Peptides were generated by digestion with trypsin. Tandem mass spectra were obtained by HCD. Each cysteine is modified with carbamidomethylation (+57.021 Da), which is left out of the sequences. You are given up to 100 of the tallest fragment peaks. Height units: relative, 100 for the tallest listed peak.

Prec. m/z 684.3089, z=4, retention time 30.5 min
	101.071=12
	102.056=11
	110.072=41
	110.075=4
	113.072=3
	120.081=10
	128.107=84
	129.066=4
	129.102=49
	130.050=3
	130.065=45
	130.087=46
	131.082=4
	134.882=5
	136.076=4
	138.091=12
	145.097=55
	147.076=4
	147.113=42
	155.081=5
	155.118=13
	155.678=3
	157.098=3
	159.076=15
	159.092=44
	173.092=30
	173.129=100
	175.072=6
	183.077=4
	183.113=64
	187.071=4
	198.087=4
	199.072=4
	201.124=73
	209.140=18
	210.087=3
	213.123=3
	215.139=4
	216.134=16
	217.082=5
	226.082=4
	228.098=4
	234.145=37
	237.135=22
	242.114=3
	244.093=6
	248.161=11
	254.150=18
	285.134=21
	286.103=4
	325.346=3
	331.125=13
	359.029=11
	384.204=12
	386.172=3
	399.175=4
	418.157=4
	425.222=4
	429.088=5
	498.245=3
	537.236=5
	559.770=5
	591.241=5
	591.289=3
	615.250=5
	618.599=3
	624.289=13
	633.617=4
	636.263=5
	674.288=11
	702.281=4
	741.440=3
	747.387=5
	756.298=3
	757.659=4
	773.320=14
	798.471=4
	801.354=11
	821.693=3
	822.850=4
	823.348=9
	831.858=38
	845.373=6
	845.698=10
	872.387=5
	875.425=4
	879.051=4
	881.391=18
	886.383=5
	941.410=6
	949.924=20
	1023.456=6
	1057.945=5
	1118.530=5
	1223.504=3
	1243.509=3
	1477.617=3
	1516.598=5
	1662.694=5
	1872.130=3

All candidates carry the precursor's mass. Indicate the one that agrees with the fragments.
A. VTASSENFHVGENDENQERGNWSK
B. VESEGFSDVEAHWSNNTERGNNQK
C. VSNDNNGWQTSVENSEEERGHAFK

A; VTASSENFHVGENDENQERGNWSK.

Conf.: confident, 99%
Matched peaks: 101.07 = immonium Q, 102.06 = immonium E, 110.07 = immonium H, 120.08 = immonium F, 129.10 = y_1-H2O+, 130.09 = y_1-NH3+, 131.08 = int AS-CO, 145.10 = int TA-CO, 147.08 = int SS-CO, 147.11 = y_1+, 155.08 = int TA-H2O, 157.10 = int VG, 159.08 = int AS, 159.09 = immonium W, 173.09 = int TA, 173.13 = a_2+, 175.07 = int SS, 183.11 = b_2-H2O+, 187.07 = int GE, 199.07 = int SE-H2O, 201.12 = b_2+, 209.14 = int HV-CO, 216.13 = y_2-H2O+, 217.08 = int SE, 226.08 = int EN-H2O, 234.15 = y_2+, 237.14 = int HV, 244.09 = int EN, 254.15 = b_3-H2O+, 285.13 = int FH, 331.13 = int SEN, 384.20 = int FHV, 399.18 = int NFH, 418.16 = int SSEN, 498.25 = int NFHV, 559.77 = y_9++, 591.29 = y_5+, 624.29 = y_10++, 633.62 = y_16+++, 747.39 = y_6+, 821.69 = y_21+++, 822.85 = y_14-H2O++, 823.35 = y_14-NH3++, 831.86 = y_14++, 845.37 = y_22+++, 872.39 = y_15-H2O++, 879.05 = y_23+++, 881.39 = y_15++, 941.41 = y_16-NH3++, 949.92 = y_16++, 1023.46 = y_17++, 1118.53 = y_9+, 1223.50 = y_21-NH3++, 1662.69 = y_14+